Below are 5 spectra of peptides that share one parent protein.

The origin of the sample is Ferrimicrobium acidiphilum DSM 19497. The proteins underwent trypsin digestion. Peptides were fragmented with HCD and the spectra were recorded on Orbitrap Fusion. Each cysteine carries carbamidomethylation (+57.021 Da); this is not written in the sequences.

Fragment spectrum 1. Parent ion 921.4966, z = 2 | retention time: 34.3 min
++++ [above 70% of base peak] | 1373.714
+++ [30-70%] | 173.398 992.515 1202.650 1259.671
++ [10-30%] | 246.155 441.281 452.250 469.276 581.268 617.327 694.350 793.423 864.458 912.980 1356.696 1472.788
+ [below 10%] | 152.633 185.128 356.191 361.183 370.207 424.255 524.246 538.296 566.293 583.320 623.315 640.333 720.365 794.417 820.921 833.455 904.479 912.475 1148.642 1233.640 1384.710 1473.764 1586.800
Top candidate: AIANVNGPIAGAVIGYDAR
Estimated probability: 0.99
Alternative assignments: n/a
What each peak is: b2 at 185.128 | y2 at 246.155 | y3 at 361.183 | b4 at 370.207 | a5 at 441.281 | b5-NH3 at 452.250 | b5 at 469.276 | y4 at 524.246 | b6-NH3 at 566.293 | y5 at 581.268 | b6 at 583.320 | b7-NH3 at 623.315 | y6 at 694.350 | b8-NH3 at 720.365 | y7 at 793.423 | y17-NH3^2 at 820.921 | b9-NH3 at 833.455 | y8 at 864.458 | b10-NH3 at 904.479 | p-NH3^2 at 912.980 | y10 at 992.515 | b13 at 1148.642 | y12 at 1202.650 | y13 at 1259.671 | y14-NH3 at 1356.696 | y14 at 1373.714 | y15 at 1472.788

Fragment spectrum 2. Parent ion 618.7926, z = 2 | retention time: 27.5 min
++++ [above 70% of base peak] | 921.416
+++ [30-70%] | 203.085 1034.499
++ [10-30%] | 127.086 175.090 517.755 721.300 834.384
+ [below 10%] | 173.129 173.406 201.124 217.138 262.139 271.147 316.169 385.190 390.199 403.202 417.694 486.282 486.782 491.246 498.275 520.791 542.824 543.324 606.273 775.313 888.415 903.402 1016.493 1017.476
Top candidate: AMISLDDTQDK
Estimated probability: 0.99
Alternative assignments: n/a
What each peak is: IS-CO internal at 173.129 | a2 at 175.090 | IS internal at 201.124 | b2 at 203.085 | y2 at 262.139 | b3 at 316.169 | b4-H2O at 385.190 | y3 at 390.199 | b4 at 403.202 | y7^2 at 417.694 | y4 at 491.246 | b5-H2O at 498.275 | y9^2 at 517.755 | y5 at 606.273 | y6 at 721.300 | y7 at 834.384 | y8-H2O at 903.402 | y8 at 921.416 | y9-H2O at 1016.493 | y9-NH3 at 1017.476 | y9 at 1034.499

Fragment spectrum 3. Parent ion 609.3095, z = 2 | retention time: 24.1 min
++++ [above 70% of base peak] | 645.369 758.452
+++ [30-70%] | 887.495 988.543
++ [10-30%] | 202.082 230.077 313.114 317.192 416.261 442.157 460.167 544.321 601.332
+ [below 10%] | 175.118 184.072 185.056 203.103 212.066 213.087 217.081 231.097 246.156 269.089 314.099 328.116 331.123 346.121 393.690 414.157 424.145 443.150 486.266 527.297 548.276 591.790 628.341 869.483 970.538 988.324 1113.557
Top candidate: NDTEITQVAAR
Estimated probability: 0.99
Alternative assignments: n/a
What each peak is: y1 at 175.118 | a2 at 202.082 | TE-CO internal at 203.103 | b2-H2O at 212.066 | TE-H2O internal at 213.087 | DT internal at 217.081 | b2 at 230.077 | TE internal at 231.097 | y2 at 246.156 | b3-H2O at 313.114 | b3-NH3 at 314.099 | y3 at 317.192 | b3 at 331.123 | y4 at 416.261 | b4-H2O at 442.157 | b4 at 460.167 | y9-NH3^2 at 486.266 | y5-NH3 at 527.297 | y5 at 544.321 | y6-NH3 at 628.341 | y6 at 645.369 | y7 at 758.452 | y8-H2O at 869.483 | y8 at 887.495 | y9-H2O at 970.538 | y9 at 988.543

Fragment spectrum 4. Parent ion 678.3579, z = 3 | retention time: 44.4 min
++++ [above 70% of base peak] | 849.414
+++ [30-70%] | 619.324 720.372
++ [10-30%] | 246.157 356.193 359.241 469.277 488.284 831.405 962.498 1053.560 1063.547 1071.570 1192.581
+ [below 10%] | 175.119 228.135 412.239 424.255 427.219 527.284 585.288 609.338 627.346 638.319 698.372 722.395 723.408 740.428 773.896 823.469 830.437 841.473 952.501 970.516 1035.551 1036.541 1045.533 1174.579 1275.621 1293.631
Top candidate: LNQIGTLTETLETMELAR
Estimated probability: 0.99
Alternative assignments: n/a
What each peak is: y1 at 175.119 | b2 at 228.135 | y2 at 246.157 | b3 at 356.193 | y3 at 359.241 | b4 at 469.277 | y4 at 488.284 | b6-H2O at 609.338 | y5 at 619.324 | b6 at 627.346 | y11-H2O^2 at 638.319 | y6 at 720.372 | b7-NH3 at 723.408 | b7 at 740.428 | y14-H2O^2 at 773.896 | b8-H2O at 823.469 | y15-H2O^2 at 830.437 | y7-H2O at 831.405 | b8 at 841.473 | y7 at 849.414 | y8 at 962.498 | b9 at 970.516 | y9-H2O at 1045.533 | b10-H2O at 1053.560 | y9 at 1063.547 | b10 at 1071.570 | y10-H2O at 1174.579 | y10 at 1192.581 | y11-H2O at 1275.621 | y11 at 1293.631

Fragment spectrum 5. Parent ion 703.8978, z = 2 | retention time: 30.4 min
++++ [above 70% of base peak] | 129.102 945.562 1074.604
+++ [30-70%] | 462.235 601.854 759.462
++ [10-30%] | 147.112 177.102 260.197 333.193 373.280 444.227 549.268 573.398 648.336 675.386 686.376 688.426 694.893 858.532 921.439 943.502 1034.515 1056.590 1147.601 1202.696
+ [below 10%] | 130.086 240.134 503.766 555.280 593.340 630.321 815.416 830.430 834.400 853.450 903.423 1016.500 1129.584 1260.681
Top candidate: GFKESVADSILIK
Estimated probability: 0.99
Alternative assignments: n/a
What each peak is: y1-H2O at 129.102 | y1-NH3 at 130.086 | y1 at 147.112 | a2 at 177.102 | y2 at 260.197 | b3 at 333.193 | y3 at 373.280 | b4-H2O at 444.227 | b4 at 462.235 | b5 at 549.268 | y5 at 573.398 | y11-NH3^2 at 593.340 | y11^2 at 601.854 | b6-H2O at 630.321 | b6 at 648.336 | y12^2 at 675.386 | y6 at 688.426 | p-H2O^2 at 694.893 | y7 at 759.462 | b8 at 834.400 | y8 at 858.532 | b9-H2O at 903.423 | b9 at 921.439 | y9 at 945.562 | b10-H2O at 1016.500 | b10 at 1034.515 | y10-H2O at 1056.590 | y10 at 1074.604 | b11-H2O at 1129.584 | b11 at 1147.601 | y11 at 1202.696 | b12 at 1260.681

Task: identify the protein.
Enolase (eno, A0A0D8FVC8).

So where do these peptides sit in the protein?
NDTEITQVAAR (4-14), AIANVNGPIAGAVIGYDAR (70-88), AMISLDDTQDK (96-106), GFKESVADSILIK (328-340), LNQIGTLTETLETMELAR (341-358).

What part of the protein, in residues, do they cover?
72 of 428 residues (17%).